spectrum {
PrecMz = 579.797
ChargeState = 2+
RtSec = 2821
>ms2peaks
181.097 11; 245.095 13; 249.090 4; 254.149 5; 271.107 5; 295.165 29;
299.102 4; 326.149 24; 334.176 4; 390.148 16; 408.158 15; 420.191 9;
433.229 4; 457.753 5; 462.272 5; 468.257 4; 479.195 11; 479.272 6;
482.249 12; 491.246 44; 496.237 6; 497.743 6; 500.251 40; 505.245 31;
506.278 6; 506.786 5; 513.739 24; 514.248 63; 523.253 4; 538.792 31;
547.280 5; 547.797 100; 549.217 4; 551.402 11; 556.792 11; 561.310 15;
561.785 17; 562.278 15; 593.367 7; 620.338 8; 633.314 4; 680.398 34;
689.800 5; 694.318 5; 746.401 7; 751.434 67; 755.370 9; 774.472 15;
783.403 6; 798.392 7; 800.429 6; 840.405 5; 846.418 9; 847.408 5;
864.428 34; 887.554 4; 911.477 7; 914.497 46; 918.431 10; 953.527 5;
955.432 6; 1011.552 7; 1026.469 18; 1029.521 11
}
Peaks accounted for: 181.097 b(2)-CH4SO, 245.095 b(2), 295.165 y(2), 334.176 int. GLY, 390.148 b(3)-H2O, 408.158 b(3), 457.753 y(8)(2+), 462.272 int. KGLY, 479.195 b(4), 505.245 b(9)-H2O(2+), 506.278 y(9)(2+), 514.248 b(9)(2+), 547.797 parent-CH4SO(2+), 593.367 y(5), 680.398 y(6), 694.318 b(6), 751.434 y(7), 800.429 b(8)-CH4SO, 846.418 b(8)-H2O, 847.408 b(8)-NH3, 864.428 b(8), 914.497 y(8), 1011.552 y(9)
Suggested sequence: M[Oxidation]PYASKGLYL (99%)
Chemical formula: C54H83N11O15S
Theoretical neutral mass: 1157.5791 Da
Matched intensity: 55%
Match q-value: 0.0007
Organism: Homo sapiens
Neutral mass: 1157.579 Da

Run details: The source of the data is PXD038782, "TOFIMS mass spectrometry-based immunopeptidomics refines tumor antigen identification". Sample source (organism): Homo sapiens. Recorded for this sample: extract: HLA ligand immunoaffinity purification; method: Orbitrap Fusion Lumos DDA. Protease: none. Fragmentation | CID.